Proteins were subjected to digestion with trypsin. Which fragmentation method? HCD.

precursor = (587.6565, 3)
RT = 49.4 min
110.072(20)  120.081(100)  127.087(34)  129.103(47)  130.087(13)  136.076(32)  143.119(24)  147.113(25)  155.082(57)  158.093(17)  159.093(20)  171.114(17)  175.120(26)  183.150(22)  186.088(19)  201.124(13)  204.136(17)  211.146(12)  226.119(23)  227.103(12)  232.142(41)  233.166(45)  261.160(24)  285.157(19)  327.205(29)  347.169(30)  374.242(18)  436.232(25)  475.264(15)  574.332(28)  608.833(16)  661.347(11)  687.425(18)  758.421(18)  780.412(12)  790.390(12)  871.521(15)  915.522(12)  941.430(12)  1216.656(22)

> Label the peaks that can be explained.
175.120 (y1 +R), 232.142 (y2 +G), 347.169 (y3 +N[Deamidated]), 475.264 (y4 +K), 574.332 (y5 +V), 687.425 (y6 +I), 915.522 (y8 +DL), 1216.656 (y11 +ATE), 608.833 (y11++), 261.160 (b2 +LF), 158.093 (y1-NH3), 233.166 (a2), 143.119 (AV-CO internal), 171.114 (AV internal), 186.088 (NA internal), 285.157 (NAV internal), 120.081 (immonium F)

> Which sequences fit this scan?
LFNAVATEDLIVKN[Deamidated]GR [very strong]

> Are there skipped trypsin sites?
Number missed: 1, directly after K13.

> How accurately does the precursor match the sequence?
Calculated m/z 587.6562 implies an error of +0.5 ppm.

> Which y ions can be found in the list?
y1, y2, y3, y4, y5, y6, y8 and y11.

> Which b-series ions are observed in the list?
b2.